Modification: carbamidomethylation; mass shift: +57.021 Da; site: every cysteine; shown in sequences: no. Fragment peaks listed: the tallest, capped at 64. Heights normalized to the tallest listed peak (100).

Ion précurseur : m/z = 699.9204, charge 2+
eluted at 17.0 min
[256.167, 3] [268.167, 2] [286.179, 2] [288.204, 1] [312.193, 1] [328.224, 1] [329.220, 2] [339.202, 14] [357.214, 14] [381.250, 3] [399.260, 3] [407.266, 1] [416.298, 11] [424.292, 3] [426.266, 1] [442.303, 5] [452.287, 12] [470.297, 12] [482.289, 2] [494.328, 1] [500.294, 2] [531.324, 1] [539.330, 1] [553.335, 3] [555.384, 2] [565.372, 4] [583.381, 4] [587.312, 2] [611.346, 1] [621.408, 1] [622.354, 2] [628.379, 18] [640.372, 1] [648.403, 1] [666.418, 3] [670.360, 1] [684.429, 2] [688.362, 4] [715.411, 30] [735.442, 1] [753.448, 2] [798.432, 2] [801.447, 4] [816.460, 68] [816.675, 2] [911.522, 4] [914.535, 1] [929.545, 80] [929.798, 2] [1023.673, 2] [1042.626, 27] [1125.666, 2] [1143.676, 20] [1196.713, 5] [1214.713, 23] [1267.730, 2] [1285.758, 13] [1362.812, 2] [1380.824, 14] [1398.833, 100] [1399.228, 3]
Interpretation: IAATILTSPDLRK (confidence 0.99)
PTMs: none | Calculated monoisotopic mass: 1397.8242 Da | Bonds covered: 10 of 12 | Protein match: Aspartate aminotransferase, mitochondrial (Got2, P05202) | Species: Mus musculus | Stretches of unproven order: L11-K13
Explained peaks: 256.167 = b3, 268.167 = internal ATI-H2O, 286.179 = internal ATI, 328.224 = internal TIL, 329.220 = a4, 339.202 = b4-H2O, 357.214 = b4, 399.260 = internal ATIL, 416.298 = y3, 442.303 = a5, 452.287 = b5-H2O, 470.297 = b5, 531.324 = y4, 555.384 = a6, 565.372 = b6-H2O, 583.381 = b6, 611.346 = y5-NH3, 628.379 = y5, 666.418 = b7-H2O, 684.429 = b7, 715.411 = y6, 753.448 = b8-H2O, 816.460 = y7, 911.522 = y8-H2O, 929.545 = y8, 1042.626 = y9, 1125.666 = y10-H2O, 1143.676 = y10, 1196.713 = y11-H2O, 1214.713 = y11, 1267.730 = y12-H2O, 1285.758 = y12, 1398.833 = precursor

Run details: The analysed material came from Mus musculus. Experimental condition: extract: BONCAT-labelled protein enrichment (DBCO beads). Digestion protease: trypsin. Instrument = timsTOF Pro.